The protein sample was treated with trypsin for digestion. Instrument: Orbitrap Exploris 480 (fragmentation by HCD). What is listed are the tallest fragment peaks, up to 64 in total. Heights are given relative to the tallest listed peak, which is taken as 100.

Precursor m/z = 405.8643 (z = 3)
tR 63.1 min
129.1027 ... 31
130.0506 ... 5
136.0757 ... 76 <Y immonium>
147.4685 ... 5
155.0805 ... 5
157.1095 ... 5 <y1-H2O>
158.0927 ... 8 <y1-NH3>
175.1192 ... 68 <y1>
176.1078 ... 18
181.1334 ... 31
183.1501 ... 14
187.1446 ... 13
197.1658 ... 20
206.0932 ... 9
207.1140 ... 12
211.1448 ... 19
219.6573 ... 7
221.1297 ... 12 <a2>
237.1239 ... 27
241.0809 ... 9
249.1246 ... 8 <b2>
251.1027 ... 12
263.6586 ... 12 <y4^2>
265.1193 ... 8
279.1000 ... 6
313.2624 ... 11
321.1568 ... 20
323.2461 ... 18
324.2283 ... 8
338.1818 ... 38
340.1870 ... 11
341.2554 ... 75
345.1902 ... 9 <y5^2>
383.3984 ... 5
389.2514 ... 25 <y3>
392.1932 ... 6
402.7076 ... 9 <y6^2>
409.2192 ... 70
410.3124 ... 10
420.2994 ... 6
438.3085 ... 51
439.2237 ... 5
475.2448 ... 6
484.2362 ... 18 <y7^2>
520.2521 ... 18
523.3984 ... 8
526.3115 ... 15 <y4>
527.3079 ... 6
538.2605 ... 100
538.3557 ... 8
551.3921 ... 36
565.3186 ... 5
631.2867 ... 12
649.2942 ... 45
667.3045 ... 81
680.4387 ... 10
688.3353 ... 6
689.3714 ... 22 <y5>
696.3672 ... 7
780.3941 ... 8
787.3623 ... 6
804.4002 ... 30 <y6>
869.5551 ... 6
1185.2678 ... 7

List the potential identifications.
- FTYDYHTLR 0.99

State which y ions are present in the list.
y1, y3, y4, y5, y6 and y7.